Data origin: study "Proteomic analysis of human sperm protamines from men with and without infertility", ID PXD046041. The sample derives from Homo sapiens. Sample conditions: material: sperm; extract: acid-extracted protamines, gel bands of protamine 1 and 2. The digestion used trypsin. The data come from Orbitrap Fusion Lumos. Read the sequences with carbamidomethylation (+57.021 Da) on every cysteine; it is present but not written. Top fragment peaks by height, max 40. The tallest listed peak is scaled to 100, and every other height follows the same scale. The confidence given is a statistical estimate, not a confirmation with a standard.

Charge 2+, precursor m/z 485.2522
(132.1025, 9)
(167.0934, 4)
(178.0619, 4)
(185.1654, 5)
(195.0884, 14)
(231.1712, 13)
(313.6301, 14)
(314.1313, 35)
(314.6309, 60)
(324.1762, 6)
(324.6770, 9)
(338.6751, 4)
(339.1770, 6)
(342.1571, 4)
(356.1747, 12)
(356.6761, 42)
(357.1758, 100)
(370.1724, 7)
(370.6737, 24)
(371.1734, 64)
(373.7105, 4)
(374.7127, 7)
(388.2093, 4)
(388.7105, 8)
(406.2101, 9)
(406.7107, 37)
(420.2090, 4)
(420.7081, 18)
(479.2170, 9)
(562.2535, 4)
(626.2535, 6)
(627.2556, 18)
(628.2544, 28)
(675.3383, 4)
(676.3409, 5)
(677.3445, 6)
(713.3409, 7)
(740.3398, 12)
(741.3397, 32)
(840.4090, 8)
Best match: GHFHM[Oxidation]IVI
Match probability: 90%
Lower-ranked matches: -
PTMs: oxidation on M5 | Bonds covered: 6 of 7 | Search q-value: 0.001 | Organism: Homo sapiens | Measured neutral mass: 968.490 Da | Cleavage: one end was not made by the enzyme | Residues whose order the peaks leave open: G1-H2
Matched peaks: 313.6301 is b5^2+, 195.0884 is b2, 231.1712 is y2, 132.1025 is y1, 479.2170 is b4, 370.1724 is b6^2+, 626.2535 is b5, 675.3383 is b6-64, 342.1571 is b3, 388.2093 is y6^2+, 167.0934 is a2, 562.2535 is b5-64